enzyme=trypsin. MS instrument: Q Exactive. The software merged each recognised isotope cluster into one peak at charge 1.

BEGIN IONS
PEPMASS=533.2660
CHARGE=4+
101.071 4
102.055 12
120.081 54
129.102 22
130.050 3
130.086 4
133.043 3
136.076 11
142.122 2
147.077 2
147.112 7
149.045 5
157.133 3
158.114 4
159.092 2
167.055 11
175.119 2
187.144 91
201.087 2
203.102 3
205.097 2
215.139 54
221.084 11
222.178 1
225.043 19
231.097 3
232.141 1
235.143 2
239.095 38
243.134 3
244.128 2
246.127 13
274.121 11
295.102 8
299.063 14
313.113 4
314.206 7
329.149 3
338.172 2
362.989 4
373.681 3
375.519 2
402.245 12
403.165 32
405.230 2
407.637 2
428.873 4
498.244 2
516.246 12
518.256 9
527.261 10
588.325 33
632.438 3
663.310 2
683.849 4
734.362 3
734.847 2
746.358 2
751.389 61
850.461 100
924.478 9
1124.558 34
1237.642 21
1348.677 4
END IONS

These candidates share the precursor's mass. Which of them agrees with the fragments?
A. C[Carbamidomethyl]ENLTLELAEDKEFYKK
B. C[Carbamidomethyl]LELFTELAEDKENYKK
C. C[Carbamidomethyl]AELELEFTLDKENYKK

Best fit: B
b and y ions with a match: 1 for A, 13 for B and 3 for C.

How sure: 0.99
Interpreted peaks:
- 147.112: y1+
- 405.230: y6++
- 924.478: y7+
- 527.261: y8++
- 1124.558: y9+
- 375.519: y9+++
- 1237.642: y10+
- 683.849: y11++
- 734.362: y12++
- 274.121: b2+
- 403.165: b3+
- 516.246: b4+
- 663.310: b5+
- 129.102: y1-H2O+
- 130.086: y1-NH3+
- 518.256: y8-H2O++
- 1348.677: y11-H2O+
- 498.244: b4-H2O+
- 746.358: b6-H2O+
- 133.043: a1+
- 246.127: a2+
- 102.055: imm E
- 120.081: imm F
- 136.076: imm Y